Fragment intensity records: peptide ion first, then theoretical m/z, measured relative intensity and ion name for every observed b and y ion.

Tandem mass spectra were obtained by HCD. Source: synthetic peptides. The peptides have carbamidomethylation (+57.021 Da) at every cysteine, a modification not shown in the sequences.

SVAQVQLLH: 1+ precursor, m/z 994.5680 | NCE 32
156.077 100 y1
187.108 55 b2
258.145 12 b3
269.161 66 y2
382.245 57 y3
386.203 89 b4
485.272 84 b5
510.303 43 y4
609.372 31 y5
613.330 43 b6
726.414 54 b7
808.468 20 y7

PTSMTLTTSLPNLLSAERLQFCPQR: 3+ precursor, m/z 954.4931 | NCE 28
175.119 6 y1
199.108 13 b2
286.140 15 b3
400.230 3 y3
417.180 10 b4
518.228 9 b5
631.312 11 b6
696.346 5 y11++
732.360 5 b7
833.407 3 b8
914.978 54 y15++
971.520 22 y16++
1015.036 42 y17++
1065.560 61 y18++
1104.573 3 y8
1116.084 100 y19++
1172.626 43 y20++
1223.150 41 y21++
1288.670 11 y22++
1332.186 24 y23++
1382.710 10 y24++

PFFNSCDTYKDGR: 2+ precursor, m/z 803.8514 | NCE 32
175.119 7 y1
232.140 100 y2
245.128 96 b2
347.167 32 y3
392.197 26 b3
475.262 18 y4
506.240 14 b4
507.719 1 y8++
551.235 10 y9++
593.272 6 b5
608.257 18 y10++
638.326 14 y5
681.791 56 y11++
739.373 42 y6
755.325 41 y12++
854.400 23 y7
868.329 9 b7
969.377 1 b8
1014.431 36 y8
1101.463 55 y9
1132.440 4 b9
1215.506 64 y10
1260.535 3 b10
1362.574 57 y11
1375.562 12 b11
1509.643 8 y12

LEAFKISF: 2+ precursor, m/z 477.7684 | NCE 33
166.086 60 y1
243.134 100 b2
253.118 23 y2
314.171 18 b3
494.297 42 y4
589.334 38 b5
641.366 25 y5
702.419 7 b6
712.403 39 y6
789.451 7 b7
841.445 18 y7

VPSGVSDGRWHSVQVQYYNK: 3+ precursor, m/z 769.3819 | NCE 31
147.113 33 y1
197.128 25 b2
261.156 29 y2
284.160 33 b3
341.182 12 b4
424.219 8 y3
428.220 4 b9++
587.282 12 y4
633.305 8 b12++
715.341 8 y5
746.868 25 b14++
814.409 8 y6
832.918 25 y13++
860.432 8 b16++
890.432 21 y14++
933.948 50 y15++
942.468 29 y7
983.482 21 y16++
1011.993 58 y17++
1055.509 100 y18++
1104.035 21 y19++

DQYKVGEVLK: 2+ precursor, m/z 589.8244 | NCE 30
147.113 54 y1
244.093 100 b2
260.197 39 y2
359.265 13 y3
407.156 17 b3
468.282 22 y8++
488.308 4 y4
532.311 26 y9++
535.251 4 b4
545.329 52 y5
634.320 22 b5
644.398 70 y6
772.493 57 y7
820.384 22 b7
919.452 26 b8
935.556 80 y8
1032.536 11 b9

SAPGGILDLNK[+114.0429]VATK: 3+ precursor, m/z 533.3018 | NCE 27
147.113 7 y1
159.076 18 b2
248.160 11 y2
319.198 16 y3
330.706 2 y5++
387.727 8 y6++
418.266 20 y4
444.269 16 y7++
501.783 1 y8++
558.325 3 y9++
614.867 2 y10++
643.377 5 y11++
660.404 11 y5
671.888 10 y12++
720.414 100 y13++
774.447 17 y6
887.531 6 y7
1002.558 14 y8
1115.642 7 y9

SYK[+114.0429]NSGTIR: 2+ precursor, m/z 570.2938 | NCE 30
175.119 17 y1
251.103 11 b2
288.203 3 y2
389.251 6 y3
445.246 64 y7++
446.272 17 y4
493.241 38 b3
526.778 22 y8++
533.304 35 y5
607.283 3 b4
647.347 100 y6
889.485 70 y7
965.469 3 b8

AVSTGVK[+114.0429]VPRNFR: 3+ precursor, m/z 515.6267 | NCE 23
171.113 13 b2
258.145 2 b3
515.282 10 b6
515.799 8 y7++
565.333 4 y8++
593.844 17 y9++
644.368 13 y10++
687.884 100 y11++